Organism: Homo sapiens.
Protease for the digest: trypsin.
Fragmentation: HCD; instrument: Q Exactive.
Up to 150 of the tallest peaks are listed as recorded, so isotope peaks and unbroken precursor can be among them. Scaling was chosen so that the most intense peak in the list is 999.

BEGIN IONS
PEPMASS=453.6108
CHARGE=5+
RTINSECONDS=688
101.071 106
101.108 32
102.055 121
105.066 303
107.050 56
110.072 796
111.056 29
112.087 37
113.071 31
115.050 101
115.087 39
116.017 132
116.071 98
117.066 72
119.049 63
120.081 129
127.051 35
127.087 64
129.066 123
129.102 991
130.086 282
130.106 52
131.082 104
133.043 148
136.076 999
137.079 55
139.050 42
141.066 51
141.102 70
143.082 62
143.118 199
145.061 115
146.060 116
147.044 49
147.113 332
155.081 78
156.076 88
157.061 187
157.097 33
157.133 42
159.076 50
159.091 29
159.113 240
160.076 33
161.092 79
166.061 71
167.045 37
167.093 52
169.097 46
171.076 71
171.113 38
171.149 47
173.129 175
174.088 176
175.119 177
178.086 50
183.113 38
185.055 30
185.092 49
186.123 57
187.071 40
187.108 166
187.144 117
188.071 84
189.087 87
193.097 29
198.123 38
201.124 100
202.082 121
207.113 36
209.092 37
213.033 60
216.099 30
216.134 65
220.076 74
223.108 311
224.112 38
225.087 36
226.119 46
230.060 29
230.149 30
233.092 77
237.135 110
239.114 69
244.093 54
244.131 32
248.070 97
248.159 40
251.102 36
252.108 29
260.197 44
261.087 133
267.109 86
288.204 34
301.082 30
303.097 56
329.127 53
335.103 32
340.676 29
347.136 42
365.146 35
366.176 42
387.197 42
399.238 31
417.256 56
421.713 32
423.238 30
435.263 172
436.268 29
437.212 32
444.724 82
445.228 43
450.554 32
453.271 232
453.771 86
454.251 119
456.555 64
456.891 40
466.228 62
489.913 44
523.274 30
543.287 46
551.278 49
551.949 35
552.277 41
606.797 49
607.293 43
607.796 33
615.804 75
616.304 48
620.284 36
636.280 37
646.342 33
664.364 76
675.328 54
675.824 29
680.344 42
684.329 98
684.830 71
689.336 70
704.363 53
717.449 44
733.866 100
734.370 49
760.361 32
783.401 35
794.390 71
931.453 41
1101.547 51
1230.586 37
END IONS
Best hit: NSYSC[Carbamidomethyl]SVVHEGLHNHH[Carbamidomethyl]TTK
Probability: 0.70
Other contenders: n/a
Measured neutral mass: 2263.018 Da
Ions assigned:
- K immonium, 101.108
- E immonium, 102.055
- H immonium, 110.072
- y2-NH3^2, 116.071
- y1-H2O, 129.102
- y1-NH3, 130.086
- y1-H2O 13C, 130.106
- C(cam) immonium, 133.043
- Y immonium, 136.076
- Y immonium 13C, 137.079
- y1, 147.113
- a2, 174.088
- b2-NH3, 185.055
- b2, 202.082
- y2-H2O, 230.149
- y2, 248.159
- internal SC[Carbamidomethyl]S, 335.103
- y5^2, 340.676
- b3-H2O, 347.136
- b3, 365.146
- internal VHE, 366.176
- internal HEGL, 437.212
- y11^3, 456.555
- y11^3 13C, 456.891
- y7^2, 466.228
- y4, 543.287
- y9^2, 551.278
- y10-H2O^2, 606.797
- y10-H2O^2 13C, 607.293
- y10-H2O^2 13C2, 607.796
- y10^2, 615.804
- y10^2 13C, 616.304
- y11-H2O^2, 675.328
- y11-H2O^2 13C, 675.824
- y5, 680.344
- y11^2, 684.329
- y11^2 13C, 684.830
- y12^2, 733.866
- y12^2 13C, 734.370
- y13^2, 783.401
- y6, 794.390
- y7, 931.453
- y9, 1101.547
- y10, 1230.586